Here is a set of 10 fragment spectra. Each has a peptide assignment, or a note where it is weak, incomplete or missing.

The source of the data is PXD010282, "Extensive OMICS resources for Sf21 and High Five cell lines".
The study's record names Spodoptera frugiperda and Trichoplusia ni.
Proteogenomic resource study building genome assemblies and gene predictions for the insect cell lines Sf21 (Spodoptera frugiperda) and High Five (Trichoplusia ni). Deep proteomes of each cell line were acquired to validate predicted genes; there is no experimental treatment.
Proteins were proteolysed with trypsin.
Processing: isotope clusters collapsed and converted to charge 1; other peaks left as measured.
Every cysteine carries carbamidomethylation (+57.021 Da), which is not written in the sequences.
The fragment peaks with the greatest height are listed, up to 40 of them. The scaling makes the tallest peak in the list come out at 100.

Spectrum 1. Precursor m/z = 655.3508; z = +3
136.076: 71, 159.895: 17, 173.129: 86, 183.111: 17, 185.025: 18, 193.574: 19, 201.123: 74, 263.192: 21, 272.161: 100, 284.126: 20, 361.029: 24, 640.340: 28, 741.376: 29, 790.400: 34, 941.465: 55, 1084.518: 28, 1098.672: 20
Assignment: TVAIVGSGPAGLACAHQLNK
Estimated confidence: very likely, 90%
Close rivals: -
Chemical formula: C84H142N26O26S
Protein's organism: Trichoplusia ni
Peak labels: 173.129 a2, 183.111 b2-H2O, 201.123 b2, 272.161 b3, 640.340 y12^2, 790.400 y16^2, 941.465 y8

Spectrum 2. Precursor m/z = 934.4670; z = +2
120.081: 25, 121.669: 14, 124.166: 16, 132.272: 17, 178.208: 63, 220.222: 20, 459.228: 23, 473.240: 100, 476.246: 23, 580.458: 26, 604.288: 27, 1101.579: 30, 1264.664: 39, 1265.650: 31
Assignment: [Gln->pyro-Glu]-QLTFMYLANDVIQNSK
Estimated confidence: very likely, 90%
Close rivals: -
Chemical formula: C84H130N20O26S
Peak labels: 120.081 immonium F, 459.228 y4-NH3, 473.240 b4, 476.246 y4, 604.288 b5, 1101.579 y10, 1264.664 y11

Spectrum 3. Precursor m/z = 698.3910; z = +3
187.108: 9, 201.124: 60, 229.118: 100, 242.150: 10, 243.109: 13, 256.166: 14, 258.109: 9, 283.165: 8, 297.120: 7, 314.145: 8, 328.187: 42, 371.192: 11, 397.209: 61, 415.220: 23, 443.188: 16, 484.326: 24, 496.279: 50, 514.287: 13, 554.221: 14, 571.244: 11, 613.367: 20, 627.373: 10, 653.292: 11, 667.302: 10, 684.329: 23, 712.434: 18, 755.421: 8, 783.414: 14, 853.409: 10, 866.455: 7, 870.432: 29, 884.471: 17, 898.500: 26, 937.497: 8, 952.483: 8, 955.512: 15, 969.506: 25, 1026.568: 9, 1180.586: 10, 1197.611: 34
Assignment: GVVLSQLQELQDAVEPVLR
Estimated confidence: very likely, 90%
Close rivals: -
Chemical formula: C92H157N25O30
Peak labels: 256.166 b3, 484.326 y4, 613.367 y5, 712.434 y6, 755.421 y13^2, 898.500 y8, 937.497 b9-NH3, 1026.568 y9

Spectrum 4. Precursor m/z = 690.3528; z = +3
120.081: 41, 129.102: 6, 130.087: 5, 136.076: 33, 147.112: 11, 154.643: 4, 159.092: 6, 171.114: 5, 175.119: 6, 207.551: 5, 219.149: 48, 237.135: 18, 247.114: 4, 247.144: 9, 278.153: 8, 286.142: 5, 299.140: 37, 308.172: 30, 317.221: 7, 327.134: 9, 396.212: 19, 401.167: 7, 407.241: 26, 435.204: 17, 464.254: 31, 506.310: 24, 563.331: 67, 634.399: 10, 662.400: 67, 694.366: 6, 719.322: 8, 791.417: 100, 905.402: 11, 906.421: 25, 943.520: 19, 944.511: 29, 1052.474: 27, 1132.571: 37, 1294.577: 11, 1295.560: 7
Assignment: VHAVVGVLGDDTDPMVSVMK
Estimated confidence: near certain, 99%
Close rivals: -
Chemical formula: C89H149N23O29S2
Peak labels: 129.102 y1-H2O, 130.087 y1-NH3, 147.112 y1, 171.114 internal-AV, 237.135 b2, 278.153 y2, 286.142 internal-LGD, 308.172 b3, 396.212 y7^2, 401.167 internal-LGDD, 407.241 b4, 464.254 y4, 506.310 b5, 563.331 b6, 662.400 b7, 694.366 y6, 791.417 y7, 1294.577 y12

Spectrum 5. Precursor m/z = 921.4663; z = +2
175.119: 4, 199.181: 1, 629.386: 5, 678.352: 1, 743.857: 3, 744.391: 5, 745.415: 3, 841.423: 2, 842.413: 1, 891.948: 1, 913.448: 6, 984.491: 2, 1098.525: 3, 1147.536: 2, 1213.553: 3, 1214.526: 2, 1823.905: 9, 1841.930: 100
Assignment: LIEGQHYAADDVAQRR
Estimated confidence: very likely, 90%
Close rivals: -
Chemical formula: C78H124N26O26
Peak labels: 175.119 y1, 199.181 a2, 629.386 y5, 743.857 y13^2, 841.423 b7, 842.413 y7-NH3, 913.448 y8-NH3, 984.491 y9-NH3, 1098.525 b10, 1213.553 b11, 1841.930 precursor

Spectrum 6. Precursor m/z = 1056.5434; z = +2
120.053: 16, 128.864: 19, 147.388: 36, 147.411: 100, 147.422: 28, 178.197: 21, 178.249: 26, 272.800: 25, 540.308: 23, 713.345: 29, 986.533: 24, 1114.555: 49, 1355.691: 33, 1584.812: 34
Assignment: LASQQTQLQQQQQQQQAK
Estimated confidence: toss-up, 60%
Close rivals: another sequence or form [toss-up, 40%]
Peak labels: 713.345 y6-NH3, 1114.555 y9, 1355.691 y11, 1584.812 y13

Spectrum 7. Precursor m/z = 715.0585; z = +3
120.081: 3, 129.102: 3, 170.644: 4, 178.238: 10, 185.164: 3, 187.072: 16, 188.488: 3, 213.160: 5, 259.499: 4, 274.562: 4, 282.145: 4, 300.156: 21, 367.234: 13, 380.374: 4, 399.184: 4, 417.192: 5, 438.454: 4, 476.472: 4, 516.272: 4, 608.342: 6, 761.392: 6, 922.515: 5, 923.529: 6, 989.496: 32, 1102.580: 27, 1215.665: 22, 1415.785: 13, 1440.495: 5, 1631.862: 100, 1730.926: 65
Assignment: EGLLVTDTVIILDREQGGSK
Estimated confidence: very likely, 90%
Close rivals: -
Chemical formula: C92H159N25O33
Protein's organism: Trichoplusia ni
Peak labels: 129.102 y1-H2O, 185.164 internal-LV-CO, 187.072 b2, 213.160 internal-LV, 282.145 b3-H2O, 300.156 b3, 608.342 y11^2, 761.392 y7, 922.515 y17^2, 989.496 y9, 1102.580 y10, 1215.665 y11, 1415.785 y13, 1631.862 y15, 1730.926 y16

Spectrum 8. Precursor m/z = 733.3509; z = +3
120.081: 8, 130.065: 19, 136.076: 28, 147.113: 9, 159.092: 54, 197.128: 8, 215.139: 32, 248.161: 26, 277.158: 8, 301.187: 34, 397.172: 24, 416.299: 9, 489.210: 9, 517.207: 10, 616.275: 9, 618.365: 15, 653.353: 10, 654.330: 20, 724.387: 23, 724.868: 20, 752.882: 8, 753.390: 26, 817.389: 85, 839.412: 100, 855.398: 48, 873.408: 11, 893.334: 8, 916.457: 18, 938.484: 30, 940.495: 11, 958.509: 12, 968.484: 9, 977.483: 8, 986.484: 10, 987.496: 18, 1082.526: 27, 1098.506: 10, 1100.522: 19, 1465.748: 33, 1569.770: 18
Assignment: ESGLGRESGINCVDAYLETK
Estimated confidence: very likely, 90%
Close rivals: -
Chemical formula: C91H148N26O35S
Protein's organism: Trichoplusia ni
Peak labels: 136.076 immonium Y, 147.113 y1, 248.161 y2, 653.353 y5, 724.387 y6, 839.412 y7, 855.398 b9-H2O, 873.408 b9, 938.484 y8, 968.484 b10-H2O, 986.484 b10, 1082.526 b11-H2O, 1098.506 y9, 1100.522 b11

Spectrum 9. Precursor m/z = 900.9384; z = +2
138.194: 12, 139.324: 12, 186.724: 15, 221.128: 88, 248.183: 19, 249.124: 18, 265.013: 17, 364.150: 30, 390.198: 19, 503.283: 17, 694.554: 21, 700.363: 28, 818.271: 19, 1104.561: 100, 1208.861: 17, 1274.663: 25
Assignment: TFDYGILDMIELGADK
Estimated confidence: very likely, 90%
Close rivals: -
Chemical formula: C81H125N17O27S
Protein's organism: Trichoplusia ni
Peak labels: 221.128 a2, 249.124 b2, 364.150 b3, 390.198 y4, 503.283 y5, 1104.561 y10, 1274.663 y12

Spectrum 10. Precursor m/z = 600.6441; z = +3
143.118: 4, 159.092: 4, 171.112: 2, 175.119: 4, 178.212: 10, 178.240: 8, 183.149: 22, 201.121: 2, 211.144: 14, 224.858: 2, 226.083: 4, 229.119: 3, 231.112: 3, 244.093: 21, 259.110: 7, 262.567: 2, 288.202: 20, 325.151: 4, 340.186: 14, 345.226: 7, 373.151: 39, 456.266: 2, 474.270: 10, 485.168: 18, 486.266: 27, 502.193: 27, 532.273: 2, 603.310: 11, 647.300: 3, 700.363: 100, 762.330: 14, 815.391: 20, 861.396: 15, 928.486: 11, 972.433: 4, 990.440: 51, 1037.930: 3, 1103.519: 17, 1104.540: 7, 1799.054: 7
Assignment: GLVWETSVLDPEEGIR
Estimated confidence: near certain, 99%
Close rivals: -
Chemical formula: C80H126N20O27
Protein's organism: Trichoplusia ni
Peak labels: 143.118 a2, 159.092 immonium W, 171.112 b2, 175.119 y1, 229.119 y4-NH3^2, 288.202 y2, 345.226 y3, 456.266 b4, 474.270 y4, 603.310 y5, 700.363 y6, 815.391 y7, 928.486 y8